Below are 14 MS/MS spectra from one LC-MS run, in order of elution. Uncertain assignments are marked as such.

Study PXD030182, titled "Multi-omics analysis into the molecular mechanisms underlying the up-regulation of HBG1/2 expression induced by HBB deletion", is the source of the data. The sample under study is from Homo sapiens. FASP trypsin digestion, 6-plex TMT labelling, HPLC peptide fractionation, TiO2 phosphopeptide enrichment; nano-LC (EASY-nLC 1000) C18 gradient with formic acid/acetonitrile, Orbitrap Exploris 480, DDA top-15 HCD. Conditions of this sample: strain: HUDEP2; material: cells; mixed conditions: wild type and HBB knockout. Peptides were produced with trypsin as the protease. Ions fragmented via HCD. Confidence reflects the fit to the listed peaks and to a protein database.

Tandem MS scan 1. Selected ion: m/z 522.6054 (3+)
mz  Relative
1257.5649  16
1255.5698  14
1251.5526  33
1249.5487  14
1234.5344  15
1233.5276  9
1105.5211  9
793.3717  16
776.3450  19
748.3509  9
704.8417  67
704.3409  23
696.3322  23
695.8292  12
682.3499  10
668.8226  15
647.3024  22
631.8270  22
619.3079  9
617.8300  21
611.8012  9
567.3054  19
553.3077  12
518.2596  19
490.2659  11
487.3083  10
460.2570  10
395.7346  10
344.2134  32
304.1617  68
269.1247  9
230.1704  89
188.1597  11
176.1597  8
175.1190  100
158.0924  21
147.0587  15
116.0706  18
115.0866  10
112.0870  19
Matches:
  [+229.1629]-NC[+71.0371]EEK[+229.1629]EER - 90%
From protein: Crooked neck-like protein 1 (CRNKL1, Q9BZJ0) | Location: 744-751
Peak annotations: 175.1190: y1, 304.1617: y2, 395.7346: y4++, 460.2570: y5++, 611.8012: y7++, 344.2134: b1, 518.2596: b2, 647.3024: b3, 776.3450: b4, 567.3054: b5++, 631.8270: b6++, 158.0924: y1-NH3, 490.2659: a2, 619.3079: a3, 748.3509: a4, 487.3083: internal-EK[+229.1629], 112.0870: imm R-NH3, 230.1704: whole tag

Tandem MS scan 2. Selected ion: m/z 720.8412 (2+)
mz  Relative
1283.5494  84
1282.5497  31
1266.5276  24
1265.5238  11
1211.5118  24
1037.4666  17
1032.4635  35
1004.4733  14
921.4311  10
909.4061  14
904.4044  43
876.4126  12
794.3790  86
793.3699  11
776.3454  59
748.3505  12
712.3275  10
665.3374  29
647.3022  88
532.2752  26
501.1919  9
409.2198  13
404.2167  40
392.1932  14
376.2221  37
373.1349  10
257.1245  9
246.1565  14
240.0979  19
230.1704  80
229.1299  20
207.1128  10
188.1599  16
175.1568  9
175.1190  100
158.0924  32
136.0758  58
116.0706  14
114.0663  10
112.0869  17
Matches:
  [+229.1629]-C[+71.0371]QDEQQYAR - 90%
From protein: Fermitin family homolog 3 (FERMT3, Q86UX7) | Location: 439-447
Peak annotations: 175.1190: y1, 246.1565: y2, 409.2198: y3, 665.3374: y5, 794.3790: y6, 909.4061: y7, 1037.4666: y8, 404.2167: b1, 532.2752: b2, 647.3022: b3, 776.3454: b4, 904.4044: b5, 1032.4635: b6, 158.0924: y1-NH3, 229.1299: y2-NH3, 392.1932: y3-NH3, 376.2221: a1, 748.3505: a4, 876.4126: a5, 1004.4733: a6, 712.3275: prec-NH3++, 257.1245: internal-QQ, 373.1349: internal-QDE, 501.1919: internal-QDEQ, 112.0869: imm R-NH3, 136.0758: imm Y, 230.1704: whole tag

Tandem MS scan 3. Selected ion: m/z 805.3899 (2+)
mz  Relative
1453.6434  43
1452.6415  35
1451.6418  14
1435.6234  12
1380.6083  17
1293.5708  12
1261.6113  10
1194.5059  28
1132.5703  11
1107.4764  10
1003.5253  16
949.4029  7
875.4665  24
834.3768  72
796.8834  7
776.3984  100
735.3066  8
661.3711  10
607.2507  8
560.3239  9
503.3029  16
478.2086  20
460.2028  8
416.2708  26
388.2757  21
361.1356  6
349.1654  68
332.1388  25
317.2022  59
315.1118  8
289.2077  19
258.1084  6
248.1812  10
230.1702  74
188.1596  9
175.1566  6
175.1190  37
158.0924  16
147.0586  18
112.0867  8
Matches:
  [+229.1629]-SVSGTDVQEEC[+71.0371]R - 90%
From protein: Nuclear autoantigenic sperm protein (NASP, P49321) | Location: 244-255
Peak annotations: 175.1190: y1, 349.1654: y2, 478.2086: y3, 607.2507: y4, 735.3066: y5, 834.3768: y6, 949.4029: y7, 1107.4764: y9, 1194.5059: y10, 1293.5708: y11, 317.2022: b1, 416.2708: b2, 503.3029: b3, 560.3239: b4, 661.3711: b5, 776.3984: b6, 875.4665: b7, 1003.5253: b8, 1132.5703: b9, 1261.6113: b10, 158.0924: y1-NH3, 332.1388: y2-NH3, 289.2077: a1, 388.2757: a2, 258.1084: internal-QE, 361.1356: internal-SGTD, 112.0867: imm R-NH3, 230.1702: whole tag

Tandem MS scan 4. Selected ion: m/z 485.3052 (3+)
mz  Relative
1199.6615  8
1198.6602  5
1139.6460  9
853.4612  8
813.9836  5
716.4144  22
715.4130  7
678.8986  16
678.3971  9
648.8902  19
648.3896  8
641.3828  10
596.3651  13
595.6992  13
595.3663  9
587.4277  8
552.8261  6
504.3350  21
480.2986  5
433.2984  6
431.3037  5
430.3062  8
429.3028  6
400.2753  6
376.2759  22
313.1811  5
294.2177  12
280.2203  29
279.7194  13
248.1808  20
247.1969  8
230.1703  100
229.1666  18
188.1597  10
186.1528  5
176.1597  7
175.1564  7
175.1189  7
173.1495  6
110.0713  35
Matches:
  [TMT6plex]-K[TMT6plex]AAEYGK[TMT6plex] - 90%
Theoretical neutral mass: 1452.8909 Da | From protein: Exosome complex component 10 (EXOSC10, Q01780) | Location: 159-165
Peak annotations: 376.2759: y1, 433.2984: y2, 596.3651: y3, 587.4277: b1, 294.2177: b1++, 230.1703: whole tag

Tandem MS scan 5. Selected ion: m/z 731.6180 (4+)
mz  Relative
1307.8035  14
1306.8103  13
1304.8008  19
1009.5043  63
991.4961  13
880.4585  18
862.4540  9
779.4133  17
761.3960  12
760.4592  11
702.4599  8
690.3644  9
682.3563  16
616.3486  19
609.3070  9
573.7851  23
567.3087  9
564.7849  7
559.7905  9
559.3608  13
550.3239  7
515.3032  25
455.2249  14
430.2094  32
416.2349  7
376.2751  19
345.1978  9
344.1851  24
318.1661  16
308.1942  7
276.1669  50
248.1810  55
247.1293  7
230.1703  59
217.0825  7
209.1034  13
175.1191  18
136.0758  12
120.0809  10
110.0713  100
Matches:
  [+229.1629]-GREDGDAPVTK[+229.1629]DETTC[+71.0371]ISQDTR - 60%
Peak annotations: 175.1191: y1, 276.1669: y2, 344.1851: b4++, 430.2094: b6++, 567.3087: b12+++, 230.1703: whole tag

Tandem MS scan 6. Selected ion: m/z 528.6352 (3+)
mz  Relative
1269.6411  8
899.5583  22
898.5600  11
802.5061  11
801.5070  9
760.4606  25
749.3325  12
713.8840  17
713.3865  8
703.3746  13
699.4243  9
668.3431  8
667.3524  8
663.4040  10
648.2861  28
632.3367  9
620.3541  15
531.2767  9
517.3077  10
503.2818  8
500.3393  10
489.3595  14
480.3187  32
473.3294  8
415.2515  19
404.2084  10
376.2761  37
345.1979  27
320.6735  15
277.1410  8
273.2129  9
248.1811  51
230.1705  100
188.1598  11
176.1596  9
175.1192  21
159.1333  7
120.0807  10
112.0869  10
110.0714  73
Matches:
  [+229.1629]-DWHRPC[+71.0371]LK[+229.1629] - 90%
From protein: Cysteine-rich protein 1 (CRIP1, P50238) | Location: 23-30
Peak annotations: 376.2761: y1, 489.3595: y2, 663.4040: y3, 760.4606: y4, 620.3541: y7++, 345.1979: b1, 531.2767: b2, 668.3431: b3, 404.2084: b4-NH3++, 503.2818: a2, 110.0714: imm H, 112.0869: imm R-NH3, 230.1705: whole tag

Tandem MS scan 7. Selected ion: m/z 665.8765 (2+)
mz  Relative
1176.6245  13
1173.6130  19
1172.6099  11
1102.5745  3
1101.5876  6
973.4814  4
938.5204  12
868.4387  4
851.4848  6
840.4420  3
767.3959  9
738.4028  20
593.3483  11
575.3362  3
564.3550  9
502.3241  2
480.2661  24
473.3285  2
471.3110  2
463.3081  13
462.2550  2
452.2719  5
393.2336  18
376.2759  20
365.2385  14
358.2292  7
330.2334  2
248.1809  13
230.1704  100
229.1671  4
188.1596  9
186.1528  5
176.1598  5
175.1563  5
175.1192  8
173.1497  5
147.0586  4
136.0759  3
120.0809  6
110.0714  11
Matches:
  [+229.1629]-YSIC[+71.0371]TSK[+229.1629] - 90%
From protein: DNA-directed RNA polymerase III subunit RPC1 (POLR3A, O14802) | Location: 1151-1157
Peak annotations: 376.2759: y1, 463.3081: y2, 564.3550: y3, 738.4028: y4, 851.4848: y5, 938.5204: y6, 393.2336: b1, 480.2661: b2, 593.3483: b3, 767.3959: b4, 868.4387: b5, 462.2550: b2-H2O, 575.3362: b3-H2O, 365.2385: a1, 452.2719: a2, 136.0759: imm Y, 230.1704: whole tag

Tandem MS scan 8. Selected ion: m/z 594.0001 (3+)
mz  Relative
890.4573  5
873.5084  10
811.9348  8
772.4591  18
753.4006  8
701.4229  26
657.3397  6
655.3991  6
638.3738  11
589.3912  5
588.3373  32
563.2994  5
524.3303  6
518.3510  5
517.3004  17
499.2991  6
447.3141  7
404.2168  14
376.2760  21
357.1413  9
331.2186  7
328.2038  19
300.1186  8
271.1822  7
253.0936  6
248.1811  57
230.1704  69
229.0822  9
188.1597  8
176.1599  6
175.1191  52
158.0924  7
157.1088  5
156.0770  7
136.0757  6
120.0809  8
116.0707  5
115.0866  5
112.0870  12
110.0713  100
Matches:
  [+229.1629]-C[+71.0371]LALATHDNPLRR - 90%
From protein: Sarcoplasmic/endoplasmic reticulum calcium ATPase 2 (ATP2A2, P16615) | Location: 560-572
Peak annotations: 175.1191: y1, 331.2186: y2, 271.1822: y4++, 655.3991: y5, 328.2038: y5++, 404.2168: b1, 517.3004: b2, 588.3373: b3, 701.4229: b4, 772.4591: b5, 873.5084: b6, 563.2994: b8++, 157.1088: y1-H2O, 158.0924: y1-NH3, 524.3303: y4-NH3, 638.3738: y5-NH3, 753.4006: y6-NH3, 890.4573: y7-NH3, 253.0936: internal-HD, 110.0713: imm H, 112.0870: imm R-NH3, 230.1704: whole tag

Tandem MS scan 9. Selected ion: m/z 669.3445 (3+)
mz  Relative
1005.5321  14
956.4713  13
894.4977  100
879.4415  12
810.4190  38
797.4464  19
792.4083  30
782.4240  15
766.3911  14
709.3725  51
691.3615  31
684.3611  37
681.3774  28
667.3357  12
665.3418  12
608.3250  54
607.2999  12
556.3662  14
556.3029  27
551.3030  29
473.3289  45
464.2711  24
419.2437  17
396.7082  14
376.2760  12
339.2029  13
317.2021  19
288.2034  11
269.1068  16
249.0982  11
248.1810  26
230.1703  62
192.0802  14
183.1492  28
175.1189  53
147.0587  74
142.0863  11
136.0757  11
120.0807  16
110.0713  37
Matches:
  [+229.1629]-SFSGTTC[+71.0371]QPIQHMLR - 90%
From protein: Protein virilizer homolog (VIRMA, Q69YN4) | Location: 1164-1178
Peak annotations: 175.1189: y1, 288.2034: y2, 419.2437: y3, 556.3029: y4, 684.3611: y5, 797.4464: y6, 894.4977: y7, 317.2021: b1, 464.2711: b2, 551.3030: b3, 608.3250: b4, 709.3725: b5, 810.4190: b6, 667.3357: y5-NH3, 1005.5321: y8-NH3, 691.3615: b5-H2O, 792.4083: b6-H2O, 681.3774: a5, 782.4240: a6, 269.1068: internal-HM, 339.2029: internal-QPI, 607.2999: internal-PIQHM, 110.0713: imm H, 120.0807: imm F, 230.1703: whole tag

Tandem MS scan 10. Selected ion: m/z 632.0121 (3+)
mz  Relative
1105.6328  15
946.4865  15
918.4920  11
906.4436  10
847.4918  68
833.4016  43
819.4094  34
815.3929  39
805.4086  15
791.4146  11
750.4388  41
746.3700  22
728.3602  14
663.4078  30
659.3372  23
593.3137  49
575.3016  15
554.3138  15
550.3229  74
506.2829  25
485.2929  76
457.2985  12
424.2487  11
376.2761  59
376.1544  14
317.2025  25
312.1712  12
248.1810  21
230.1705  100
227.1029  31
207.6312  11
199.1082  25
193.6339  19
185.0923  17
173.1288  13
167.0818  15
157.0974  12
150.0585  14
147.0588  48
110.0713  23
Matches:
  [+229.1629]-SPAC[+71.0371]SSLTPSLC[+71.0371]K[+229.1629] - 90%
From protein: Sperm-associated antigen 5 (SPAG5, Q96R06) | Location: 43-55
Peak annotations: 376.2761: y1, 550.3229: y2, 663.4078: y3, 750.4388: y4, 847.4918: y5, 424.2487: y5++, 317.2025: b1, 485.2929: b3, 659.3372: b4, 746.3700: b5, 833.4016: b6, 946.4865: b7, 728.3602: b5-H2O, 815.3929: b6-H2O, 457.2985: a3, 805.4086: a6, 918.4920: a7, 157.0974: internal-PS-CO, 167.0818: internal-PS-H2O, 185.0923: internal-PS, 199.1082: internal-TP, 230.1705: whole tag
Likely also present: [TMT6plex]-FESPESQASAEQPEM (3+, m/z 632.62): 150.0585: y1, 376.1544: y3, 506.2829: b2, 593.3137: b3, 819.4094: b5, 906.4436: b6

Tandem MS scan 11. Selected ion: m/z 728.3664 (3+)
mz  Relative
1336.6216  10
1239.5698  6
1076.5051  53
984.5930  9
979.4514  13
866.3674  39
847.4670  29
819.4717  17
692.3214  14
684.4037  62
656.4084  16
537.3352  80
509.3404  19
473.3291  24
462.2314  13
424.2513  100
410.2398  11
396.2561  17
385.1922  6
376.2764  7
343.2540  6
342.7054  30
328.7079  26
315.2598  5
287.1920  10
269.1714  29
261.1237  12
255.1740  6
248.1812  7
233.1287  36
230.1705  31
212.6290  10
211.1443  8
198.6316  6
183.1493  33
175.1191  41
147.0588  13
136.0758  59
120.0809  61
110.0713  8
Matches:
  [+229.1629]-GHLFYPYPIC[+71.0371]TETADR - 90%
From protein: Suppressor of tumorigenicity 7 protein (ST7, Q9NRC1) | Location: 480-495
Peak annotations: 175.1191: y1, 462.2314: y4, 692.3214: y6, 866.3674: y7, 979.4514: y8, 1076.5051: y9, 1239.5698: y10, 1336.6216: y11, 287.1920: b1, 424.2513: b2, 212.6290: b2++, 537.3352: b3, 269.1714: b3++, 684.4037: b4, 342.7054: b4++, 847.4670: b5, 396.2561: a2, 509.3404: a3, 656.4084: a4, 819.4717: a5, 183.1493: internal-PI-CO, 211.1443: internal-PI, 233.1287: internal-YP-CO, 261.1237: internal-YP, 385.1922: internal-PIC[+71.0371], 110.0713: imm H, 120.0809: imm F, 136.0758: imm Y, 230.1705: whole tag

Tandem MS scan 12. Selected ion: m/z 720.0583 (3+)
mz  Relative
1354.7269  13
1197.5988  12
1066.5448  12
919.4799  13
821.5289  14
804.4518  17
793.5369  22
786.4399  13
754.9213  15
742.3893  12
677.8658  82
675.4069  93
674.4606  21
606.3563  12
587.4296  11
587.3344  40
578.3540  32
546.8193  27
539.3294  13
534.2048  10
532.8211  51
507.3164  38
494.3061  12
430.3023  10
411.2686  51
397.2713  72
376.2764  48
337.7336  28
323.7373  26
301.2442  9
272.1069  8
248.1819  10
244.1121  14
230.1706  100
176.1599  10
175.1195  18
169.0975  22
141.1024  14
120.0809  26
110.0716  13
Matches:
  [+229.1629]-K[+229.1629]SFPC[+71.0371]FDEPAMK[+229.1629] - 90%
From protein: Aminopeptidase N (ANPEP, P15144) | Location: 219-230
Peak annotations: 376.2764: y1, 507.3164: y2, 578.3540: y3, 675.4069: y4, 804.4518: y5, 919.4799: y6, 1066.5448: y7, 587.4296: b1, 674.4606: b2, 337.7336: b2++, 821.5289: b3, 411.2686: b3++, 546.8193: b5++, 1354.7269: b7, 677.8658: b7++, 742.3893: b8++, 786.4399: y5-H2O, 793.5369: a3, 141.1024: internal-PA-CO, 169.0975: internal-PA, 244.1121: internal-PC[+71.0371]-CO, 272.1069: internal-PC[+71.0371], 534.2048: internal-PC[+71.0371]FD, 120.0809: imm F, 230.1706: whole tag

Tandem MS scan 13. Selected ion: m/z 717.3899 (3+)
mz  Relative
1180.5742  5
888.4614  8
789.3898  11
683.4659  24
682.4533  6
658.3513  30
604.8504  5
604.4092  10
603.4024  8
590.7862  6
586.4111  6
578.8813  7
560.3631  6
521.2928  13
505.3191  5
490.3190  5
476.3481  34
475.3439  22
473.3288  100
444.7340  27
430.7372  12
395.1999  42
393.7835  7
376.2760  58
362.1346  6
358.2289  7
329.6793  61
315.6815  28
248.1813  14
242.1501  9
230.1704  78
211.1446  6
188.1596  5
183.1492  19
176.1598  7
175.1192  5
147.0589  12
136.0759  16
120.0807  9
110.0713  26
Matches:
  [+229.1629]-QYHMVYEC[+71.0371]IPLPK[+229.1629] - 90%
From protein: CWF19-like protein 2 (CWF19L2, Q2TBE0) | Location: 763-775
Peak annotations: 376.2760: y1, 473.3288: y2, 586.4111: y3, 683.4659: y4, 358.2289: b1, 521.2928: b2, 658.3513: b3, 329.6793: b3++, 789.3898: b4, 395.1999: b4++, 888.4614: b5, 444.7340: b5++, 1180.5742: b7, 590.7862: b7++, 183.1492: internal-IP-CO, 211.1446: internal-IP, 110.0713: imm H, 136.0759: imm Y, 230.1704: whole tag

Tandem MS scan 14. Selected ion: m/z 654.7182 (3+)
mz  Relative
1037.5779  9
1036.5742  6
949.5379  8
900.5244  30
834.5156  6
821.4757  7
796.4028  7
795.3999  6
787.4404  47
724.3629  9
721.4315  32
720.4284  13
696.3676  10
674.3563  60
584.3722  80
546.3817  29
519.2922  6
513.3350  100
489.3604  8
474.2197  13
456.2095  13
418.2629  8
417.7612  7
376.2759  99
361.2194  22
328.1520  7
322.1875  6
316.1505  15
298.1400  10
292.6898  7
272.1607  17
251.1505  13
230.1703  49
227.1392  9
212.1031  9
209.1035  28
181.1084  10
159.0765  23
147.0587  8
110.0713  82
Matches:
  [+229.1629]-LDTDILLGATC[+71.0371]GLK[+229.1629] - 90%
From protein: Glycerol-3-phosphate phosphatase (PGP, A6NDG6) | Location: 262-275
Peak annotations: 376.2759: y1, 489.3604: y2, 546.3817: y3, 720.4284: y4, 821.4757: y5, 949.5379: y7, 674.3563: b4, 787.4404: b5, 900.5244: b6, 230.1703: whole tag